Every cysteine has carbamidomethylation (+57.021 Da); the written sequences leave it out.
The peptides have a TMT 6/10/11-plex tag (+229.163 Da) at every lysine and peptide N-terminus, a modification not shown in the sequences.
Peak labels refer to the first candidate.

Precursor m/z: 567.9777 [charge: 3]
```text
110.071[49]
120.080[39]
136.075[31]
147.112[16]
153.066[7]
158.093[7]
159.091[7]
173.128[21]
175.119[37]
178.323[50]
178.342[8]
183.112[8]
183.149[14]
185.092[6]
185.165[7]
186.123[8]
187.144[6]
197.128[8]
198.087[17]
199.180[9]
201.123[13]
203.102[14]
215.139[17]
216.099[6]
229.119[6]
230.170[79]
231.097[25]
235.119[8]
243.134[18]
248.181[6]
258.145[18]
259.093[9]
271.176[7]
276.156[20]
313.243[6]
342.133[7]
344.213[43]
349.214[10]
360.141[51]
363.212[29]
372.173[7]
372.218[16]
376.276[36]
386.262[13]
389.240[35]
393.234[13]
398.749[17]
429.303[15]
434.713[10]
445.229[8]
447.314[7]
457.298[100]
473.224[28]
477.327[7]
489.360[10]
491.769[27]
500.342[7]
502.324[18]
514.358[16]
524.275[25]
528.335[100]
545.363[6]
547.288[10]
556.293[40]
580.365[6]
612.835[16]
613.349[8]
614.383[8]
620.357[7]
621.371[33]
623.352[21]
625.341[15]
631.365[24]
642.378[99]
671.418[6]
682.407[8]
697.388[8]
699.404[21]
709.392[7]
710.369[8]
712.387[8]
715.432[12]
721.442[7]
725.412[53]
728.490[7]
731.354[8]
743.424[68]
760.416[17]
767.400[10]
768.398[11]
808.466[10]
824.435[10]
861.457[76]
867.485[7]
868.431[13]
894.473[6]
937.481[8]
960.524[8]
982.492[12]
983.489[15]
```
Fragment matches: 175.119 y1 +R | 621.371 y5 | 393.234 b1 +Y | 524.275 b2 +M | 623.352 b3 +V | 710.369 b4 +S | 767.400 b5 +G | 868.431 b6 +T | 982.492 b7 +N | 158.093 y1-NH3 | 271.176 y2-NH3 | 136.075 immonium Y | 230.170 intact tag
Top candidate: YMVSGTNVYGILR
Certainty: 0.90
Chemical formula: C74[13C]4H125N18[15N]O21S; Precursor mass error: -0.6 ppm; Explained intensity: 15%; Bonds covered: 9 of 12; Taxon: Homo sapiens; Precursor neutral mass: 1700.911 Da

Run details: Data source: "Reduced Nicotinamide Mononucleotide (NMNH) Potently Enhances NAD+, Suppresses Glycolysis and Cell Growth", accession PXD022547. The biological source of the sample is Homo sapiens. The sample: material: cultured cells. The proteins had been digested by trypsin. Instrument used: Orbitrap Fusion Lumos. Fragmentation used: HCD.